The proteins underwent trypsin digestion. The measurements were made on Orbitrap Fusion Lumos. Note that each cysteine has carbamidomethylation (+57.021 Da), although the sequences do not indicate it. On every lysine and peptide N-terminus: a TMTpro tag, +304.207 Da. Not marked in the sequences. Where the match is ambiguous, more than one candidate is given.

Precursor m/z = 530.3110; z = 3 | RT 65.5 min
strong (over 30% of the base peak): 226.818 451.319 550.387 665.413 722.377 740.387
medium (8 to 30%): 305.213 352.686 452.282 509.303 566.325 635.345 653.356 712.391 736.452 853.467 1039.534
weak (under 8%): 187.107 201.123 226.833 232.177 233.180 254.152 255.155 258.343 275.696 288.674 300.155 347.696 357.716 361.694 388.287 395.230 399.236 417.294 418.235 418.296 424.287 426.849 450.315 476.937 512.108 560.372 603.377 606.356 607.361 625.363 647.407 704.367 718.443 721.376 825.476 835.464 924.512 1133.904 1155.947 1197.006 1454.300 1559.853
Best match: FGGSSLADVK
Assignment confidence: very high
Mass error: -0.4 ppm; Share of listed intensity explained: 75%; Bonds covered: 9 of 9; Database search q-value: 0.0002; Measured neutral mass: 1587.911 Da; Order taken from the database: none
Interpreted peaks: 201.123 -> int SL, 275.696 -> y2++, 300.155 -> int LAD, 305.213 -> tag ion, 424.287 -> a1+, 451.319 -> y1+, 452.282 -> b1+, 509.303 -> b2+, 550.387 -> y2+, 566.325 -> b3+, 625.363 -> a4+, 635.345 -> b4-H2O+, 647.407 -> y3-H2O+, 653.356 -> b4+, 665.413 -> y3+, 712.391 -> a5+, 718.443 -> y4-H2O+, 722.377 -> b5-H2O+, 736.452 -> y4+, 740.387 -> b5+, 825.476 -> a6+, 835.464 -> b6-H2O+, 853.467 -> b6+, 924.512 -> b7+, 1039.534 -> b8+